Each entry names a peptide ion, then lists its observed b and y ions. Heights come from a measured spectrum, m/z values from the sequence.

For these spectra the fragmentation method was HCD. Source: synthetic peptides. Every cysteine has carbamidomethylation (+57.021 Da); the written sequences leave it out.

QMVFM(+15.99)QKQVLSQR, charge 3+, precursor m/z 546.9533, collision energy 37
175.119 [61.4] [y1+]
260.106 [12.2] [b2+]
303.178 [11.4] [y2+]
359.175 [6.2] [b3+]
390.210 [67.6] [y3+]
429.761 [9.5] [y7++]
455.220 [2.2] [b7++]
493.791 [2.1] [y8++]
503.294 [100.0] [y4+]
567.308 [20.0] [y9++]
602.362 [99.9] [y5+]
640.843 [13.9] [y10++]
690.377 [7.2] [y11++]
730.421 [94.9] [y6+]
858.516 [33.4] [y7+]
909.432 [3.7] [b7+]
986.574 [21.4] [y8+]

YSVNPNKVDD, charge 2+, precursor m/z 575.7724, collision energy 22
134.045 [8.5] [y1+]
249.072 [50.9] [y2+]
251.103 [30.6] [b2+]
344.169 [1.5] [y6++]
348.140 [9.2] [y3+]
350.171 [6.7] [b3+]
401.190 [4.8] [y7++]
402.206 [1.4] [b7++]
450.725 [18.0] [y8++]
451.740 [4.3] [b8++]
464.214 [38.6] [b4+]
476.235 [2.5] [y4+]
494.241 [1.6] [y9++]
509.254 [62.2] [b9++]
590.278 [3.0] [y5+]
675.310 [2.0] [b6+]
687.331 [100.0] [y6+]
801.374 [59.3] [y7+]
803.405 [11.4] [b7+]
900.442 [29.1] [y8+]
902.473 [48.8] [b8+]
987.474 [11.6] [y9+]
1017.500 [8.7] [b9+]

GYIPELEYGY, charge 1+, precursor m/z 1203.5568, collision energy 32
182.081 [20.6] [y1+]
221.092 [78.9] [b2+]
239.103 [39.9] [y2+]
334.176 [44.7] [b3+]
402.166 [69.7] [y3+]
431.229 [4.5] [b4+]
531.209 [11.4] [y4+]
560.271 [51.2] [b5+]
644.293 [29.3] [y5+]
673.356 [13.5] [b6+]
802.398 [13.5] [b7+]
870.388 [100.0] [y7+]
965.461 [5.8] [b8+]

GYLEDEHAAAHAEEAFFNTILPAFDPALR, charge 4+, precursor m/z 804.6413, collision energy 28
175.119 [5.4] [y1+]
221.092 [1.2] [b2+]
228.650 [0.5] [y4++]
334.176 [0.7] [b3+]
443.743 [70.2] [y8++]
456.293 [27.8] [y4+]
500.285 [20.8] [y9++]
571.320 [3.7] [y5+]
578.246 [0.3] [b5+]
581.253 [0.3] [b16+++]
597.762 [0.5] [b11++]
630.276 [0.7] [b17+++]
633.281 [0.6] [b12++]
668.290 [2.9] [b18+++]
697.802 [0.7] [b13++]
701.973 [24.6] [b19+++]
718.388 [10.2] [y6+]
762.323 [1.7] [b14++]
777.362 [0.4] [b21+++]
789.425 [6.0] [y7+]
797.842 [8.4] [b15++]
844.347 [0.4] [b7+]
871.376 [21.5] [b16++]
886.478 [100.0] [y8+]
915.384 [0.8] [b8+]
944.910 [16.2] [b17++]
986.421 [0.5] [b9+]
999.562 [16.4] [y9+]
1001.932 [14.3] [b18++]
1052.456 [26.4] [b19++]
1057.458 [0.8] [b10+]
1108.998 [9.3] [b20++]
1112.646 [1.1] [y10+]
1165.540 [5.9] [b21++]
1194.517 [0.5] [b11+]
1394.597 [0.4] [b13+]
1594.677 [0.6] [b15+]
1741.745 [0.4] [b16+]

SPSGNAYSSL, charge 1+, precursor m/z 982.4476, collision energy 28
185.092 [9.4] [b2+]
443.188 [38.3] [b5+]
514.226 [100.0] [b6+]
677.289 [56.2] [b7+]
764.321 [25.3] [b8+]
895.416 [18.8] [y9+]

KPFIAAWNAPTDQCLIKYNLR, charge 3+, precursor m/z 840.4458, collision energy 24
175.119 [27.1] [y1+]
226.155 [47.5] [b2+]
288.203 [5.1] [y2+]
373.223 [19.2] [b3+]
402.246 [14.7] [y3+]
460.290 [7.2] [y7++]
486.307 [40.8] [b4+]
500.274 [13.3] [b9++]
540.305 [18.0] [y8++]
557.345 [30.1] [b5+]
565.309 [50.8] [y4+]
604.334 [55.2] [y9++]
628.382 [36.2] [b6+]
656.838 [5.6] [b12++]
661.848 [12.8] [y10++]
693.404 [64.9] [y5+]
712.372 [7.6] [y11++]
720.867 [5.3] [b13++]
760.898 [100.0] [y12++]
796.417 [40.8] [y13++]
800.882 [9.5] [b14++]
806.488 [43.2] [y6+]
814.461 [20.7] [b7+]
853.438 [54.8] [y14++]
857.424 [10.1] [b15++]
913.967 [7.4] [b16++]
919.572 [24.5] [y7+]
928.504 [20.6] [b8+]
946.478 [58.0] [y15++]
981.996 [48.3] [y16++]
999.541 [40.8] [b9+]
1017.515 [76.7] [y17++]
1059.546 [5.5] [b18++]
1074.057 [25.2] [y18++]
1079.603 [21.6] [y8+]
1147.591 [46.8] [y19++]
1196.118 [34.7] [y20++]
1207.662 [13.6] [y9+]
1312.668 [21.4] [b12+]
1520.789 [20.6] [y12+]

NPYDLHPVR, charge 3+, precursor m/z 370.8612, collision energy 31
175.119 [17.0] [y1+]
186.124 [19.9] [y3++]
254.653 [23.8] [y4++]
274.187 [8.3] [y2+]
311.195 [9.8] [y5++]
368.709 [27.8] [y6++]
371.240 [100.0] [y3+]
450.240 [10.1] [y7++]
498.767 [2.2] [y8++]
508.299 [14.6] [y4+]
621.383 [5.7] [y5+]
736.410 [7.7] [y6+]
899.473 [3.5] [y7+]

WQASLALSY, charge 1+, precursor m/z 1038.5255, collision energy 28
182.081 [1.8] [y1+]
269.113 [14.6] [y2+]
315.145 [100.0] [b2+]
386.182 [64.0] [b3+]
473.214 [34.4] [b4+]
566.318 [23.2] [y5+]
586.298 [39.1] [b5+]
653.350 [10.2] [y6+]
657.336 [73.8] [b6+]
724.388 [12.1] [y7+]
770.420 [45.5] [b7+]
852.446 [1.4] [y8+]
857.452 [15.3] [b8+]

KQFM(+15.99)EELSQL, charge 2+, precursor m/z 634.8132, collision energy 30
132.102 [26.2] [y1+]
257.161 [6.8] [b2+]
260.160 [38.5] [y2+]
340.657 [5.4] [b5++]
347.193 [22.7] [y3+]
404.229 [12.5] [b3+]
405.179 [39.5] [b6++]
460.277 [3.7] [y4+]
461.721 [13.0] [b7++]
505.237 [23.8] [b8++]
551.265 [15.9] [b4+]
569.266 [5.4] [b9++]
680.307 [25.7] [b5+]
718.362 [1.0] [y6+]
809.350 [100.0] [b6+]
922.434 [91.8] [b7+]
1009.466 [38.4] [b8+]
1137.525 [16.7] [b9+]

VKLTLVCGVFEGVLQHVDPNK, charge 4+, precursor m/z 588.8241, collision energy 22
147.113 [0.9] [y1+]
228.171 [4.5] [b2+]
327.731 [4.1] [b6++]
358.208 [14.9] [y3+]
407.746 [7.9] [b7++]
412.551 [0.9] [y11+++]
419.214 [1.4] [y7++]
436.257 [7.1] [b8++]
442.302 [1.9] [b4+]
461.574 [28.4] [y12+++]
473.235 [1.5] [y4+]
475.756 [3.4] [y8++]
485.791 [9.9] [b9++]
494.596 [4.4] [y13+++]
513.604 [1.9] [y14+++]
525.291 [2.6] [y9++]
553.801 [33.9] [y10++]
555.386 [12.8] [b5+]
559.326 [3.6] [b10++]
566.947 [27.7] [y15+++]
572.304 [1.4] [y5+]
599.970 [5.9] [y16+++]
618.323 [29.9] [y11++]
623.847 [4.1] [b11++]
637.665 [2.2] [y17+++]
654.455 [15.8] [b6+]
691.857 [100.0] [y12++]
709.042 [3.0] [y19+++]
741.391 [7.8] [y13++]
751.740 [2.6] [y20+++]
758.434 [1.1] [b14++]
769.902 [37.4] [y14++]
814.486 [3.9] [b7+]
849.917 [20.2] [y15++]
871.507 [13.5] [b8+]
899.451 [1.3] [y16++]
950.505 [1.1] [y8+]
970.575 [10.3] [b9+]

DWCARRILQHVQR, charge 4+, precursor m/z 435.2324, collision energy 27
175.119 [17.3] [y1+]
201.627 [15.1] [y3++]
270.156 [22.7] [y4++]
302.114 [5.4] [b2+]
303.178 [82.1] [y2+]
350.549 [2.0] [y8+++]
400.542 [2.0] [b9+++]
402.246 [78.7] [y3+]
402.583 [1.0] [y9+++]
423.195 [4.2] [b6++]
426.262 [6.2] [y10+++]
446.228 [23.8] [b10+++]
447.269 [3.1] [y7++]
479.251 [7.0] [b11+++]
479.605 [43.8] [y11+++]
479.737 [1.8] [b7++]
521.937 [2.8] [b12+++]
536.279 [15.7] [b8++]
539.305 [13.3] [y4+]
541.632 [18.5] [y12+++]
600.309 [100.0] [b9++]
668.838 [69.0] [b10++]
718.372 [2.8] [b11++]

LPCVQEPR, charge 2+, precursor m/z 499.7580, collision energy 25
175.119 [0.5] [y1+]
211.144 [5.0] [b2+]
272.172 [16.5] [y2+]
371.175 [4.2] [b3+]
394.690 [6.3] [y6++]
401.214 [2.6] [y3+]
443.216 [100.0] [y7++]
470.243 [2.3] [b4+]
529.273 [10.0] [y4+]
598.302 [1.3] [b5+]
628.341 [9.4] [y5+]
727.344 [6.5] [b6+]
788.372 [20.4] [y6+]
885.425 [6.2] [y7+]

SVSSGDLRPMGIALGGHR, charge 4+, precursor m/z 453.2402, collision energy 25
175.119 [6.9] [y1+]
187.108 [43.8] [b2+]
213.614 [8.9] [y4++]
270.156 [20.7] [y5++]
274.140 [2.2] [b3+]
305.675 [20.7] [y6++]
312.178 [1.4] [y2+]
369.199 [11.9] [y3+]
426.221 [100.0] [y4+]
426.580 [7.6] [y12+++]
450.233 [4.7] [b9++]
483.930 [6.7] [y14+++]
504.774 [2.2] [y10++]
512.940 [12.3] [y15+++]
539.305 [44.5] [y5+]
541.951 [66.7] [y16+++]
544.264 [4.6] [b11++]
582.825 [8.6] [y11++]
600.806 [2.1] [b12++]
610.342 [40.8] [y6+]
636.324 [1.9] [b13++]
639.367 [38.0] [y12++]
696.880 [10.4] [y13++]
723.426 [1.4] [y7+]
725.391 [93.0] [y14++]
768.907 [23.0] [y15++]
780.448 [2.0] [y8+]
812.423 [1.5] [y16++]
1087.520 [5.4] [b11+]